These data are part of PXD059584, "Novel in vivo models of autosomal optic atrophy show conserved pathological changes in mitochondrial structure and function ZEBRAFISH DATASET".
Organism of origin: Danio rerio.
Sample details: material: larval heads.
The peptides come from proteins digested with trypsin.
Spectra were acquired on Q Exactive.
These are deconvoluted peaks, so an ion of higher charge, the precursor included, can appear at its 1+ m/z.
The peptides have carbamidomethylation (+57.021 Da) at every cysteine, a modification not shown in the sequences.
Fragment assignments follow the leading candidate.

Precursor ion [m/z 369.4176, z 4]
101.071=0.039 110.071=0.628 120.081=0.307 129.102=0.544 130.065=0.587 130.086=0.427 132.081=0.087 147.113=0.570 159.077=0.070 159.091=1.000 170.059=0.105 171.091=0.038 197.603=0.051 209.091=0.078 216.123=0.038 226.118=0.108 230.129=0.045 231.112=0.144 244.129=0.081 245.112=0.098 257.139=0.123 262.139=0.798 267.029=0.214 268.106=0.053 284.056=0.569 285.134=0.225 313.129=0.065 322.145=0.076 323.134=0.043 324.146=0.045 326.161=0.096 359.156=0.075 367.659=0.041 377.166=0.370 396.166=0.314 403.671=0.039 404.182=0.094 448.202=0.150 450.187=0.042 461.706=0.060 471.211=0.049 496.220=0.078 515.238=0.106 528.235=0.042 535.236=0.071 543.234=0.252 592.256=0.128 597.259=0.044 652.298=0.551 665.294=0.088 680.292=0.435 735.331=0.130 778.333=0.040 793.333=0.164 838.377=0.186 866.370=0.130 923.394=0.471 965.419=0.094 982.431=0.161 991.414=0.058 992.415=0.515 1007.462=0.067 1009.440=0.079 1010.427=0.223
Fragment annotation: 147.11 y1 +K, 262.14 y2 +D, 377.17 y3 +D, 448.20 y4 +A, 535.24 y5 +S, 592.26 y6 +G, 778.33 y7 +W, 129.10 y1-H2O, 130.09 y1-NH3, 244.13 y2-H2O, 245.11 y2-NH3, 359.16 y3-H2O, 396.17 b3-NH3, 543.23 b4-NH3, 680.29 b5-NH3, 866.37 b6-NH3, 923.39 b7-NH3, 461.71 b7-H2O++, 1009.44 b8-H2O, 1010.43 b8-NH3, 101.07 a1, 159.08 int(SA), 257.14 int(FH-CO), 285.13 int(FH), 324.15 int(HW), 471.21 int(FHW), 528.24 int(FHWG), 110.07 imm(H), 120.08 imm(F), 159.09 imm(W)
Call: QFHFHWGSADDK
Est. probability: 0.99
Molecular formula: C68H87N19O19 | Calculated monoisotopic mass: 1473.6426 Da | Mass error: -0.9 ppm | Explained intensity: 62% | Backbone bonds with an ion: 7 of 11 | Residues whose order the peaks leave open: Q1-H5